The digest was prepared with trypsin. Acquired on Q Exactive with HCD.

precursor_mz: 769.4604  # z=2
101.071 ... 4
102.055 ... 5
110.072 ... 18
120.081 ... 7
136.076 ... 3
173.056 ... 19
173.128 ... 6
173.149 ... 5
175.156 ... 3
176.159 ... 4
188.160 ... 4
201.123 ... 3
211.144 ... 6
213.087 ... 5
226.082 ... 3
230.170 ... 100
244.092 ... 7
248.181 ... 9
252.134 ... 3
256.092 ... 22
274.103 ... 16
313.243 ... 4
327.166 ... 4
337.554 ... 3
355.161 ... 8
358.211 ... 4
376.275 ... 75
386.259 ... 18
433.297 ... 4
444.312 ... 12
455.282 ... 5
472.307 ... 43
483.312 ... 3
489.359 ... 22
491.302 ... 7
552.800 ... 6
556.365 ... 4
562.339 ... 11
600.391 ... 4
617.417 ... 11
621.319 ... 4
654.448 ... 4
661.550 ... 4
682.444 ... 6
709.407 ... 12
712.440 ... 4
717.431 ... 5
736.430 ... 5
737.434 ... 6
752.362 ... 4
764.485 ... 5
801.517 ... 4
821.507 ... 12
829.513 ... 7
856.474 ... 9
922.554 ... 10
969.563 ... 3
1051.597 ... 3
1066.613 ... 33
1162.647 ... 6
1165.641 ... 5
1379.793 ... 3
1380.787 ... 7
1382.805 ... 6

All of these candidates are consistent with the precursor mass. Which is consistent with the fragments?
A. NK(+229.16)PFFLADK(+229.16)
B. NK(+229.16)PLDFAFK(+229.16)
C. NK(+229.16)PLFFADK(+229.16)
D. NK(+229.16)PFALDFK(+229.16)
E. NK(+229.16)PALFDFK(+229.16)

C, namely NK(+229.16)PLFFADK(+229.16).

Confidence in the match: near certain
Peaks accounted for:
ion	m/z
immonium F	120.08
whole tag	230.17
int PLF	358.21
y1	376.28
a2	444.31
b2-NH3	455.28
b2	472.31
y2	491.30
y3	562.34
a4	654.45
b4	682.44
y4	709.41
y8(2+)	712.44
a5	801.52
b5	829.51
y5	856.47
y6	969.56
y7	1066.61
b8	1162.65